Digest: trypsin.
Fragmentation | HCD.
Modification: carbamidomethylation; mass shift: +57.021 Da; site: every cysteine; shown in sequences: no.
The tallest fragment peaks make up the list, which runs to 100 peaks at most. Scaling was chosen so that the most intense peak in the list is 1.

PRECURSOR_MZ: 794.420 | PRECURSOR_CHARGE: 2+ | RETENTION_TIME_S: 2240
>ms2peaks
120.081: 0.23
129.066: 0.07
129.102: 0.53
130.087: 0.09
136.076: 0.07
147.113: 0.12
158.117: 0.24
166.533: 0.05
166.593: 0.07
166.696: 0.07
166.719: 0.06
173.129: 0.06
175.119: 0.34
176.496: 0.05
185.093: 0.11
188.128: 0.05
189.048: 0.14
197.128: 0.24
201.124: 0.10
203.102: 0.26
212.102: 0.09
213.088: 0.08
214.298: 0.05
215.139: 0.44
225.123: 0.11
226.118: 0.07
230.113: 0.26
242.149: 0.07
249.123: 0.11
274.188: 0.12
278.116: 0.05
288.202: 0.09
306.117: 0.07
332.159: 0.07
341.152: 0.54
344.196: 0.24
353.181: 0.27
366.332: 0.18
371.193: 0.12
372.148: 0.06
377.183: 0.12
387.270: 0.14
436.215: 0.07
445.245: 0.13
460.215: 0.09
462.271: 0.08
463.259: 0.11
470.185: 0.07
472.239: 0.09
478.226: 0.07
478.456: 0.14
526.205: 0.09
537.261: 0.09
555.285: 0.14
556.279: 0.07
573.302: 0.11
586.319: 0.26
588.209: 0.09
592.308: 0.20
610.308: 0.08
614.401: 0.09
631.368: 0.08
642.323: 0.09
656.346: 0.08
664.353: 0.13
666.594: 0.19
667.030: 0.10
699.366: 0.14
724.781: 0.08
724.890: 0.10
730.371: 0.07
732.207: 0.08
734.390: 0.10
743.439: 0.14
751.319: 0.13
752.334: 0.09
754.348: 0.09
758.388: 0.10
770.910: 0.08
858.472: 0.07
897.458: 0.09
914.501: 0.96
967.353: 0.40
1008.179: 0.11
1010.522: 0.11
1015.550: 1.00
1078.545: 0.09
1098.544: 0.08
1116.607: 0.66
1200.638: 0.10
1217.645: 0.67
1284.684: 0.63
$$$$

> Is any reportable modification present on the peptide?
Modified: yes (deamidation on Q9).

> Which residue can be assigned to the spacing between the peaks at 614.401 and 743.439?
The gap comes to 129.038. The residue that fits is glutamine (Q) with deamidation, residue mass 129.043.

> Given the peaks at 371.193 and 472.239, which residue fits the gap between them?
With a residue mass of 101.048, threonine (T) matches the gap of 101.046.

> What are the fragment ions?
175.119 → y1
215.139 → a2
225.123 → b2-H2O
274.188 → y2
353.181 → b3-H2O
371.193 → b3
372.148 → internal-NQ(+0.98)Q
387.270 → y3
472.239 → b4
555.285 → b5-H2O
614.401 → y5
664.353 → y12-H2O++
743.439 → y6
914.501 → y8
1015.550 → y9
1116.607 → y10
1200.638 → y11-NH3
1217.645 → y11

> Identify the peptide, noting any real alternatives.
EIQTTTGNQ(+0.98)QVLVR - 0.90; EIQTTTGNQQ(+0.98)VLVR - 0.05

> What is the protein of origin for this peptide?
Retinol dehydrogenase 11 (RDH11, Q8TC12), residues 84 to 97.

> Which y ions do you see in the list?
y1, y2, y3, y5, y6, y8, y9, y10 and y11.

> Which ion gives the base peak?
The peak at m/z 1015.550 is assigned to y9, which represents the last 9 residues (TGNQQVLVR), charge 1+.

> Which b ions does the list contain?
b3 and b4.